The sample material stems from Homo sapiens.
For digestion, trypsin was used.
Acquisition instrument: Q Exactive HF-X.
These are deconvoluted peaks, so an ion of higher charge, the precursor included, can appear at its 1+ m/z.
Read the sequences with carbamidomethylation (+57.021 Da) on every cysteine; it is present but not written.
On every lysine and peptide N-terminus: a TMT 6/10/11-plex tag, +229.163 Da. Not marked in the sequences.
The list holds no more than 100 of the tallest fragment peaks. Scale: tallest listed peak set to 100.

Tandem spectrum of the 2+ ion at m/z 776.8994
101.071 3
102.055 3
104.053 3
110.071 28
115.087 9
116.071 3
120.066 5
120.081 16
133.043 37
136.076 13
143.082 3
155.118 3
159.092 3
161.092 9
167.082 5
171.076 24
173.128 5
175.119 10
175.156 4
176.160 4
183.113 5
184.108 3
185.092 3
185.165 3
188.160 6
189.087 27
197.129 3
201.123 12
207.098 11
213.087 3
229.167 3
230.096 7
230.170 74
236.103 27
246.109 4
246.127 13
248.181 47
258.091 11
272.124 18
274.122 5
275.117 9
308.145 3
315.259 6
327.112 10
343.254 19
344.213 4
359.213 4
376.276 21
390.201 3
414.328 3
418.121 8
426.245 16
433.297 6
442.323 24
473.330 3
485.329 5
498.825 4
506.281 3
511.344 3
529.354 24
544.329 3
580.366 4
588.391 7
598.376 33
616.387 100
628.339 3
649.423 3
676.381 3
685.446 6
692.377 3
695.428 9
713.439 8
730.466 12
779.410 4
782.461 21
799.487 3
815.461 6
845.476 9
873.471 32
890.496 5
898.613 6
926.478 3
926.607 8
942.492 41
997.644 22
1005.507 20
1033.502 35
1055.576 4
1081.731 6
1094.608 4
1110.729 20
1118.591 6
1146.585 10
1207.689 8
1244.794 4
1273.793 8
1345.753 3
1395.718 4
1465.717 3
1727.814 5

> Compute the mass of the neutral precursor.
First m/z − 1.00728, then × 2: 1551.784 Da.

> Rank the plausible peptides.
{"LVSSPCCIVTST": "99%"}

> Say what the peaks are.
616.387  b4
230.170  intact tag
133.043  immonium C(cam)
1033.502  b7
598.376  b4-H2O
873.471  b6
189.087  y2-H2O
442.323  b2
529.354  b3
1005.507  a7
343.254  b1
272.124  internal SSP
207.098  y2
1146.585  b8
845.476  a6
695.428  b5-H2O
418.121  internal PCC
713.439  b5
588.391  a4
1118.591  a8
315.259  a1
685.446  a5
120.066  y1
511.344  b3-H2O
308.145  y3
102.055  y1-H2O
414.328  a2

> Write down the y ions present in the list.
y1, y2 and y3.

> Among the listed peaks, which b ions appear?
b1, b2, b3, b4, b5, b6, b7 and b8.